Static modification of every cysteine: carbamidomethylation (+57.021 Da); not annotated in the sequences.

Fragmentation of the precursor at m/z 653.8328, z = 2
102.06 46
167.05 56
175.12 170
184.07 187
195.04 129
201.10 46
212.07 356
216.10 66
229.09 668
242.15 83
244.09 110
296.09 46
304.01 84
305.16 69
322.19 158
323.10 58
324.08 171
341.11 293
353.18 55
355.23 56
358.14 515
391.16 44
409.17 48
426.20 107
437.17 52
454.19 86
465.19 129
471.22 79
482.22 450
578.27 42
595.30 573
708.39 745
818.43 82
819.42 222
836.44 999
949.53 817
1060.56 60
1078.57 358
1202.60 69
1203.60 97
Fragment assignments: 175.12: y1 +R | 322.19: y2 +F | 482.22: y3 +C | 595.30: y4 +L | 708.39: y5 +L | 836.44: y6 +Q | 949.53: y7 +L | 1078.57: y8 +E | 229.09: b2 +NN | 358.14: b3 +E | 471.22: b4 +L | 305.16: y2-17 | 465.19: y3-17 | 578.27: y4-17 | 819.42: y6-17 | 1060.56: y8-18 | 212.07: b2-17 | 341.11: b3-17 | 454.19: b4-17 | 201.10: a2 | 216.10: int NE-28 | 242.15: int LQ | 244.09: int NE | 355.23: int LQL | 102.06: imm(E)
Top hit: NNELQLLCFR
Assignment confidence: confident
Calculated monoisotopic mass: 1305.6500 Da | Precursor error: +0.8 ppm | Share of listed intensity explained: 85% | Bond coverage: 8 of 9 | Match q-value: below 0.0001 | Precursor neutral mass: 1305.651 Da | Residues whose order the peaks leave open: none

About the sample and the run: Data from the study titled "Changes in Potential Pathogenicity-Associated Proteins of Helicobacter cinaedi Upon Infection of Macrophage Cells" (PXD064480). Biological source: Helicobacter cinaedi CCUG 18818 = ATCC BAA-847. Sample details: strain: ATCC BAA-847. The proteins had been digested by trypsin. MS/MS acquired on Q Exactive HF.